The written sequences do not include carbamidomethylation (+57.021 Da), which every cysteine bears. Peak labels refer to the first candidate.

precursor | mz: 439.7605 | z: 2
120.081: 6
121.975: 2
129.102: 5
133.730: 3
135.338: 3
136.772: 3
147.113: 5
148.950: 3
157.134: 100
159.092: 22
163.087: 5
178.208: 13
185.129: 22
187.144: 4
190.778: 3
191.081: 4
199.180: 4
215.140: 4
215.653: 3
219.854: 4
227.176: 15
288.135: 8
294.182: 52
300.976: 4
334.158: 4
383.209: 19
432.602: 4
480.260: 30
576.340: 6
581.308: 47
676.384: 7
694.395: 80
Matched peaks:
m/z 147.113: y1
m/z 294.182: y2
m/z 480.260: y3
m/z 581.308: y4
m/z 694.395: y5
m/z 185.129: b2
m/z 129.102: y1-H2O
m/z 676.384: y5-H2O
m/z 157.134: a2
m/z 187.144: int. LT-CO
m/z 199.180: int. LL-CO
m/z 215.140: int. LT
m/z 227.176: int. LL
m/z 288.135: int. TW
m/z 334.158: int. WF
m/z 120.081: immonium F
m/z 159.092: immonium W
First choice: ALLTWFK
P(correct): 0.98
Alternatives: -
PTMs: none
Elemental formula: C45H67N9O9
Theoretical neutral mass: 877.5062 Da
Share of listed intensity explained: 84%
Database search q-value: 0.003
Protein match: Putative rRNA methyltransferase (LOC113506023, A0A7E5WV27)
Organism: Trichoplusia ni
Neutral mass: 877.506 Da
Residues whose order the peaks leave open: A1-L2

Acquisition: Species listed for the study: Spodoptera frugiperda and Trichoplusia ni. Recorded for this sample: strain: High Five; material: cells; extract: tryptic peptides, high pH reversed-phase prefractionated; method: MaxQuant Andromeda peak list, HCD FTMS. The protease used was trypsin. These are deconvoluted peaks, so an ion of higher charge, the precursor included, can appear at its 1+ m/z.